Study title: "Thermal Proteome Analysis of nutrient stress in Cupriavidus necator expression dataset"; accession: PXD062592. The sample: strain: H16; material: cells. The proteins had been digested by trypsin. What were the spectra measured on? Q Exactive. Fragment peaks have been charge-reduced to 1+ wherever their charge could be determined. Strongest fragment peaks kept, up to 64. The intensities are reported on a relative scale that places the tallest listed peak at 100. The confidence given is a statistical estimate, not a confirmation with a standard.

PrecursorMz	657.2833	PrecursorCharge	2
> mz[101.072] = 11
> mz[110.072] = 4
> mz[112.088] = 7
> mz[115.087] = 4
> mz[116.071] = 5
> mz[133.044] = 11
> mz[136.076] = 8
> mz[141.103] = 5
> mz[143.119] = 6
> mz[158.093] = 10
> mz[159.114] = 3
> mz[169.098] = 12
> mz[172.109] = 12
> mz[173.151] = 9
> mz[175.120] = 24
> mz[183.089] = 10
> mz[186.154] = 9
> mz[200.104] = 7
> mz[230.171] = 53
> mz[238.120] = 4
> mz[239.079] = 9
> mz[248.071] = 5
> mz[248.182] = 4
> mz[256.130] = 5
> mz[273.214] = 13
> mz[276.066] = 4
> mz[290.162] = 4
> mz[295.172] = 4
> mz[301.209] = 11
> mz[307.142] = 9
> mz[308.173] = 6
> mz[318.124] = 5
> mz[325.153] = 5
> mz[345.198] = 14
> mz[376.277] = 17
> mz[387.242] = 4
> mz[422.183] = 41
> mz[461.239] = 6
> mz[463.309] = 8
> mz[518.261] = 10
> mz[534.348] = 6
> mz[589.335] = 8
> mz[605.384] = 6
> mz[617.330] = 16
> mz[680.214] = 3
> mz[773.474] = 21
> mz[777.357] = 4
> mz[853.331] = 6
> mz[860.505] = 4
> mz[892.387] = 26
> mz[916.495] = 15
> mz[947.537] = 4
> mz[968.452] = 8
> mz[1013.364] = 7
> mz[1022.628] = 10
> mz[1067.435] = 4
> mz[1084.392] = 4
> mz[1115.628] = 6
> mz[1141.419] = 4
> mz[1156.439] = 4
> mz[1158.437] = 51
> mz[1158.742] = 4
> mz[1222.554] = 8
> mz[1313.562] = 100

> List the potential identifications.
[TMT6plex]-AC[Carbamidomethyl]GVC[Carbamidomethyl]DSC[Carbamidomethyl]R 0.99

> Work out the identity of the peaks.
112.088 [imm. R-NH3], 133.044 [imm. C(cam)], 158.093 [y1-NH3], 175.120 [y1], 230.171 [cleaved tag], 273.214 [a1], 301.209 [b1], 318.124 [y2-NH3], 422.183 [y3], 461.239 [b2], 518.261 [b3], 589.335 [a4], 617.330 [b4], 680.214 [y5-NH3], 777.357 [b5], 853.331 [y7], 892.387 [b6], 1013.364 [y8], 1313.562 [prec]

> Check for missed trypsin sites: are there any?
It has none.

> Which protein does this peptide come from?
7-cyano-7-deazaguanine synthase (queC, Q0K7W8), residues 198 to 206.

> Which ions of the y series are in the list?
y1, y3, y7 and y8.

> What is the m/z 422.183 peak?
The identity of the m/z 422.183 peak is y3: the last 3 residues (SCR), charge 1+.